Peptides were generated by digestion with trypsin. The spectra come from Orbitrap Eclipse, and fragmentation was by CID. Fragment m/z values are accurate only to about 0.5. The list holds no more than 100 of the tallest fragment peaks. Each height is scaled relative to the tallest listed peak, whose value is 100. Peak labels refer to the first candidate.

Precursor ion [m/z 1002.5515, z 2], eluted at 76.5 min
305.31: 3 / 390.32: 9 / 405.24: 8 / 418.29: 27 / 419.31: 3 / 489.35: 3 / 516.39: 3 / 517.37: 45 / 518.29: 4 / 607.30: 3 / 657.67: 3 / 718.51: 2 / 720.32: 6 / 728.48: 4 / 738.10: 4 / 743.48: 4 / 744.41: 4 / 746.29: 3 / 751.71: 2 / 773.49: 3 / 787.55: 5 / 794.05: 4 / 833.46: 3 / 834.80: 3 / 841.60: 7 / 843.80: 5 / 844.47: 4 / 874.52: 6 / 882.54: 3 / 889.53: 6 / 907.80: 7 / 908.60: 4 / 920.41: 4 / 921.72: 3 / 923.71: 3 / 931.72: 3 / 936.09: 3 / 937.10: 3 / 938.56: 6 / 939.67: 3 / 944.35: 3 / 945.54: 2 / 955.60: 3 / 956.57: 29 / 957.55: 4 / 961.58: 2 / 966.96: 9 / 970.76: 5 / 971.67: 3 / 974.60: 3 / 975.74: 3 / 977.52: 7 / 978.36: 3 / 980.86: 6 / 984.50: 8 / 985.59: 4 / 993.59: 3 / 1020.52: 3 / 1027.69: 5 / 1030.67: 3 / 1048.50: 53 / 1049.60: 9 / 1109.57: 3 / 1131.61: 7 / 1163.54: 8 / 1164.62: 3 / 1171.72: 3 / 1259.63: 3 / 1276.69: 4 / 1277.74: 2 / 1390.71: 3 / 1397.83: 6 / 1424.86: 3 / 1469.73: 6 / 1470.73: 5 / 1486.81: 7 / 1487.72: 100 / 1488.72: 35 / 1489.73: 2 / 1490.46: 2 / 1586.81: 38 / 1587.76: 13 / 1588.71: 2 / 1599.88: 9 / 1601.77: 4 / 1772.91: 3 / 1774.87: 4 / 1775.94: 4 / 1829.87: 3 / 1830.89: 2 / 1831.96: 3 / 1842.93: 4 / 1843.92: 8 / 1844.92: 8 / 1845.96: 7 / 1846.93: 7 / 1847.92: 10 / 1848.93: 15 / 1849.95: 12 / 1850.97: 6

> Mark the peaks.
y3 405.24
y5 607.30
y6 720.32
y7 833.46
y8 920.41
y9 977.52
y10 1048.50
y11 1163.54
y12 1276.69
y13 1390.71
y14 1487.72
y15 1586.81
b1 418.29
b2 517.37
b4 728.48
b5 841.60
b6 956.57
b7 1027.69
b9 1171.72
b11 1397.83
b13 1599.88
y12-NH3 1259.63
y14-H2O 1469.73
b6-H2O 938.56
a1 390.32
parent-H2O²⁺ 993.59
b1 13C 419.31
b2 13C 518.29
b6 13C 957.55
y9 13C 978.36
y10 13C 1049.60
y11 13C 1164.62
y12 13C 1277.74
y14 13C 1488.72
y15 13C 1587.76

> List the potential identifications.
[TMTpro]-IVPNIDAGSIISDTER
Chance of being right: 99%

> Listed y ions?
y3, y5, y6, y7, y8, y9, y10, y11, y12, y13, y14 and y15.

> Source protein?
Neurobeachin (NBEA, Q8NFP9), residues 1251 to 1266.

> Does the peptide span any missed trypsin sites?
No, none.